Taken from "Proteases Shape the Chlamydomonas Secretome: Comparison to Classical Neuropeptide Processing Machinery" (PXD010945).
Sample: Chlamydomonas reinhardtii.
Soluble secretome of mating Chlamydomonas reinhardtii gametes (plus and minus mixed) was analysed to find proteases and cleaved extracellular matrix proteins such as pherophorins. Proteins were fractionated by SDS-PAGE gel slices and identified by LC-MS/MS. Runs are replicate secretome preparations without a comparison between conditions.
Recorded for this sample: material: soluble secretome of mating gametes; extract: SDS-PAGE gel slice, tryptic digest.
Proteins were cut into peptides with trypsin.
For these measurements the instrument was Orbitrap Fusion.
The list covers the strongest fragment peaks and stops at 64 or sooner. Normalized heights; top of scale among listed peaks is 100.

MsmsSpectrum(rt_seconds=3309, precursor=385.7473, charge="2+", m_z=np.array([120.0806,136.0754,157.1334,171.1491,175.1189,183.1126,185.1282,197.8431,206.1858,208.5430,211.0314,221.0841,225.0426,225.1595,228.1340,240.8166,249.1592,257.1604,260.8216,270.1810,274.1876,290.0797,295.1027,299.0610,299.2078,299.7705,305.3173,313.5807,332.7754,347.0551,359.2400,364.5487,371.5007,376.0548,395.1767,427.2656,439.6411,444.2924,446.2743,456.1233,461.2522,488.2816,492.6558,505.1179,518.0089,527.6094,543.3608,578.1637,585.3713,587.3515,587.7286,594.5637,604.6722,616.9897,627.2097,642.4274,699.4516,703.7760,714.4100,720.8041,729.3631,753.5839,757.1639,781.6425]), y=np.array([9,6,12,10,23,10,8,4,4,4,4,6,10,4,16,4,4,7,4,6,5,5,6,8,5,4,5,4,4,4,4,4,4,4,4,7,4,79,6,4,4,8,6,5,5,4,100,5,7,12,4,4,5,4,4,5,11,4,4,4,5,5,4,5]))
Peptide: AGVVGLVR
P(correct): 0.99
Modifications: none | Molecular formula: C34H63N11O9 | Calculated monoisotopic mass: 769.4810 Da | Share of listed intensity explained: 47% | Source protein: Importin N-terminal domain-containing protein (CHLRE_11g482750v5, A0A2K3D8U6) | Location: 215-222
Peak identities: {"175.1189": "y1", "274.1876": "y2", "444.2924": "y4", "543.3608": "y5", "642.4274": "y6", "699.4516": "y7", "228.1340": "b3", "257.1604": "y2-NH3", "427.2656": "y4-NH3", "270.1810": "internal-VGL"}